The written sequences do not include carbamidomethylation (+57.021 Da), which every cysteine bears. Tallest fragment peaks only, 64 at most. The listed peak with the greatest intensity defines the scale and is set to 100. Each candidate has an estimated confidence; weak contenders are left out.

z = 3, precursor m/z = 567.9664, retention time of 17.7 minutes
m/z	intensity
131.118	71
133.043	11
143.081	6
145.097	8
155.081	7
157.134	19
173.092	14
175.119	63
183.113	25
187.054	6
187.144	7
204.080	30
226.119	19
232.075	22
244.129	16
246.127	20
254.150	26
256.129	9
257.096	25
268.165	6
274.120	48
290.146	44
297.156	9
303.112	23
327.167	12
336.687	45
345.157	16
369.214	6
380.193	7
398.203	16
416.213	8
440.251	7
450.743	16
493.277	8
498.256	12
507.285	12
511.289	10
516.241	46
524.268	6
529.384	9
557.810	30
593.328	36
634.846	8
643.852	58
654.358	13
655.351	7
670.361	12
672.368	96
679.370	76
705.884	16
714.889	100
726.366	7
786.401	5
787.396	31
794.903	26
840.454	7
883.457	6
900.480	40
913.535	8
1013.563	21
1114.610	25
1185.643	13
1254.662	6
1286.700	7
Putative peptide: LCAATATILDK[+28.0313]PEDR - 90%
PTMs: dimethylation on K11 | Elemental formula: C72H124N20O25S | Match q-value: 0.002 | Species: Mus musculus
Ions assigned: 175.119 y1; 290.146 y2; 516.241 y4; 672.368 y5; 336.687 y5(2+); 787.396 y6; 900.480 y7; 450.743 y7(2+); 1013.563 y8; 507.285 y8(2+); 1114.610 y9; 557.810 y9(2+); 1185.643 y10; 593.328 y10(2+); 1286.700 y11; 643.852 y11(2+); 679.370 y12(2+); 714.889 y13(2+); 794.903 y14(2+); 274.120 b2; 345.157 b3; 654.358 y5-18; 883.457 y7-17; 634.846 y11-18(2+); 670.361 y12-18(2+); 705.884 y13-18(2+); 246.127 a2; 143.081 internal AA; 145.097 internal AT-28; 155.081 internal AT-18; 173.092 internal AT; 204.080 internal CA-28; 226.119 internal AAT-18; 232.075 internal CA; 244.129 internal AAT; 303.112 internal CAA; 369.214 internal DK[+28.0313]P; 498.256 internal DK[+28.0313]PE; 133.043 Imm-C(cam)

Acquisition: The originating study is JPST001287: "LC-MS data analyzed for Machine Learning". Organism: Mus musculus. Method study using machine learning to classify true peptide chromatographic peaks versus noise in LC-MS/MS data. Tryptic digests of a single mouse liver were analysed unlabelled for algorithm training and evaluation, and as a 1:1 mixture of light and heavy dimethyl-labelled peptides for a quantitative test. The sample: strain: C57BL/6; material: liver; health: healthy adult male; extract: tryptic and Lys-C peptides; mix: light and heavy dimethyl-labelled liver digest 1:1. Protein digestion was performed with trypsin. These spectra were measured on Q Exactive.